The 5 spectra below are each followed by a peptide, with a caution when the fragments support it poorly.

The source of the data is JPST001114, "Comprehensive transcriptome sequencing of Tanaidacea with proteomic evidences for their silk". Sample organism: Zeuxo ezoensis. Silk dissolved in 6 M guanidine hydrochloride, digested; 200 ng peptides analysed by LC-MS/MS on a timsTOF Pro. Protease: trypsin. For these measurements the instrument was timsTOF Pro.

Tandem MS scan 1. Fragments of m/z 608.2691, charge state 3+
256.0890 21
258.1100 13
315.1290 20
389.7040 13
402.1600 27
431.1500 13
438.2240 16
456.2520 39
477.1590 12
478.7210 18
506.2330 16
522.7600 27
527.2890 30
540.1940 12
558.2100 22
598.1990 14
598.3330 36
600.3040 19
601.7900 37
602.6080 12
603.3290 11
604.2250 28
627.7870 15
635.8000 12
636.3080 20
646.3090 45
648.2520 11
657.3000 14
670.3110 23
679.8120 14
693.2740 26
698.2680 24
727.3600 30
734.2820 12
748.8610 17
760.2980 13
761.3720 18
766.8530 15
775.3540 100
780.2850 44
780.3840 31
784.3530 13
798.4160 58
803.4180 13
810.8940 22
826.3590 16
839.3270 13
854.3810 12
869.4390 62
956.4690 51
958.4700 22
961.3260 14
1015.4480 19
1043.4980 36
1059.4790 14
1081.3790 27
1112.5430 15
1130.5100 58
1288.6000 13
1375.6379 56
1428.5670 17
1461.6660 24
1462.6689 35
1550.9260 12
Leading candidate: N(+0.98)SASSSSASSSAAEAAHTAK
Confidence: 0.95
Formula: C70H115N23O34
Calculated mass: 1821.7977 Da
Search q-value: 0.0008
Order taken from the database: S2-A3, S7-A8, H17-K20
Fragment assignments:
mz,ion
256.0890,b3-H2O
456.2520,y4
527.2890,y5
598.3330,y6
604.2250,b7-H2O
635.8000,y14-H2O 2+
679.8120,y15-NH3 2+
693.2740,b8
727.3600,y7
766.8530,y17-NH3 2+
775.3540,y17 2+
780.2850,b9
780.3840,y8-H2O
798.4160,y8
854.3810,y19 2+
869.4390,y9
956.4690,y10
1043.4980,y11
1112.5430,y12-H2O
1288.6000,y14
1375.6379,y15
1462.6689,y16

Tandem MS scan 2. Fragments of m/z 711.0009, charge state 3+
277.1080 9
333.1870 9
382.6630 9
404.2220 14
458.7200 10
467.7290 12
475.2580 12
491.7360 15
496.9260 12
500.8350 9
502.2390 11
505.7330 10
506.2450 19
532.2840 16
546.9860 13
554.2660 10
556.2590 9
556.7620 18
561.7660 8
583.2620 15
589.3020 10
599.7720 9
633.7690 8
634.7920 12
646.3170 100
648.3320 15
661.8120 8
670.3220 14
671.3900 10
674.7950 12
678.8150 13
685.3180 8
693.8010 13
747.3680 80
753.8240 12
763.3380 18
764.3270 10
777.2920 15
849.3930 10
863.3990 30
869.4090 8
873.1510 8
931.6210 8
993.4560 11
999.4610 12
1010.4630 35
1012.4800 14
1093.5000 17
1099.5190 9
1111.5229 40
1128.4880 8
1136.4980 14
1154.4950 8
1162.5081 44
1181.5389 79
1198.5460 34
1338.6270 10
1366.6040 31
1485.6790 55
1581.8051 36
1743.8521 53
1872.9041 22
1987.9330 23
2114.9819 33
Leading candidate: (+57.02)-SDQYGRVFTSWTGGGAAASR
Confidence: 0.45
Could also be: SD(+57.02)QYGRVFTSWTGGGAAASR, 0.10
The doubt is over which residue is modified.
Fragment assignments for the leading candidate:
mz,ion
333.1870,y3
382.6630,b6 2+
404.2220,y4
458.7200,y10-NH3 2+
475.2580,y5
502.2390,y11-NH3 2+
505.7330,b8 2+
532.2840,y6
556.2590,b9 2+
589.3020,y7
599.7720,b10 2+
634.7920,y13 2+
646.3170,y8
747.3680,y9
763.3380,b13-NH3 2+
764.3270,b6
863.3990,b7
993.4560,b8-NH3
1010.4630,b8
1093.5000,b9-H2O
1111.5229,b9
1181.5389,b10-NH3
1198.5460,b10
1366.6040,b11-H2O
1485.6790,b12
1743.8521,y17

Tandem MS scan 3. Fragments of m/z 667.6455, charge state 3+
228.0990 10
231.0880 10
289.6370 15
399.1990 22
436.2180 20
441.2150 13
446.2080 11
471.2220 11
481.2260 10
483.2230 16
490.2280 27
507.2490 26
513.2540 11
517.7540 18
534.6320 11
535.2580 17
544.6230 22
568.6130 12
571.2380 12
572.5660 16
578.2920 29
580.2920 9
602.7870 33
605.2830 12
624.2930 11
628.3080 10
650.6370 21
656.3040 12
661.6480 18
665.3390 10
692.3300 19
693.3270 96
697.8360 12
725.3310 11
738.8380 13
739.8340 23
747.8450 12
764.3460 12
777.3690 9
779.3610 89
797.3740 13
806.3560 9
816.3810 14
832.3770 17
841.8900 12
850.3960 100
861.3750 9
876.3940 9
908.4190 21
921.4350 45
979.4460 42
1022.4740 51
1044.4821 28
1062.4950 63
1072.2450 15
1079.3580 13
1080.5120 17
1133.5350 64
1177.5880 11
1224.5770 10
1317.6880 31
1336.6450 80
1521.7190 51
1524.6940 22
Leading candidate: (+57.02)-SRAYSASQATAASNAASSSR
Confidence: 0.55
Fragment assignments:
mz,ion
436.2180,y4
481.2260,b9-H2O 2+
490.2280,b9 2+
507.2490,y5
535.2580,b4
578.2920,y6
602.7870,b12-H2O 2+
661.6480,p-H2O 3+
692.3300,y7
693.3270,b6
725.3310,y16-NH3 2+
738.8380,b15-H2O 2+
747.8450,b15 2+
779.3610,y8
806.3560,y17-H2O 2+
832.3770,y9-H2O
841.8900,y18-H2O 2+
850.3960,y9
861.3750,b18-H2O 2+
908.4190,b8
921.4350,y10
979.4460,b9
1022.4740,y11
1062.4950,b10-H2O
1080.5120,b10
1133.5350,b11-H2O

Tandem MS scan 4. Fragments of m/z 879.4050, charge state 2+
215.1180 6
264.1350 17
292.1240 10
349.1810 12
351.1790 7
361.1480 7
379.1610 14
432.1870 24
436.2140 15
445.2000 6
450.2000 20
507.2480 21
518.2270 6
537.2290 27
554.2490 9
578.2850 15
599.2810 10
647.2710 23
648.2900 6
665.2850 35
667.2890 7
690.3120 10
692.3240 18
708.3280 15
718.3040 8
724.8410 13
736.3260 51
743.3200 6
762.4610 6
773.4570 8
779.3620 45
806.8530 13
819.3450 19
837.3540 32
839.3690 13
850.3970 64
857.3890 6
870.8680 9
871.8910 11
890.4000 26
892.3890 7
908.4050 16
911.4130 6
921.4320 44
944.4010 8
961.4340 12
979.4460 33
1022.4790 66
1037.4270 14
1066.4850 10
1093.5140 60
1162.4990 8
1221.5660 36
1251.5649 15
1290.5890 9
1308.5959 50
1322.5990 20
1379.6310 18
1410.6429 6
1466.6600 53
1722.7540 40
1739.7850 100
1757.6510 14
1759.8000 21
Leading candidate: (+57.02)-AYSASQATAASNAASSSR
Confidence: 0.65
Fragment assignments:
mz,ion
264.1350,a2
292.1240,b2
349.1810,y3
361.1480,b3-H2O
379.1610,b3
432.1870,b4-H2O
436.2140,y4
450.2000,b4
507.2480,y5
537.2290,b5
578.2850,y6
647.2710,b6-H2O
665.2850,b6
690.3120,y15 2+
692.3240,y7
708.3280,a7
718.3040,b7-H2O
724.8410,y16-H2O 2+
736.3260,b7
779.3620,y8
806.8530,y17-NH3 2+
819.3450,b8-H2O
837.3540,b8
850.3970,y9
890.4000,b9-H2O
908.4050,b9
921.4320,y10
961.4340,b10-H2O
979.4460,b10
1022.4790,y11
1066.4850,b11
1093.5140,y12
1162.4990,b12-H2O
1221.5660,y13
1251.5649,b13
1290.5890,y14-H2O
1308.5959,y14
1322.5990,b14
1379.6310,y15
1466.6600,y16

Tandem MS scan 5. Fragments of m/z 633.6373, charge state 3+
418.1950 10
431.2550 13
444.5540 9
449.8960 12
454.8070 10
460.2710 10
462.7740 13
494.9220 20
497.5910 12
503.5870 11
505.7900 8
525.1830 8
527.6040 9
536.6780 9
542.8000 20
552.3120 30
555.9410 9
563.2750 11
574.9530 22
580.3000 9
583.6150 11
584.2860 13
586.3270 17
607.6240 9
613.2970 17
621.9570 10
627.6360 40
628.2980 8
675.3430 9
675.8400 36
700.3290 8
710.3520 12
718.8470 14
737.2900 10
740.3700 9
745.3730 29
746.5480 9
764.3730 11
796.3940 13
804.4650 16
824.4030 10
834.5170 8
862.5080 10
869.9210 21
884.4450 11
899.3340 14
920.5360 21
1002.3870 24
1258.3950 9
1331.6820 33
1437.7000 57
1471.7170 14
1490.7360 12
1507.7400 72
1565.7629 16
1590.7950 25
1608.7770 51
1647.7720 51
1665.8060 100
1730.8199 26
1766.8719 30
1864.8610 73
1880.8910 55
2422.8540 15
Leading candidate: unidentified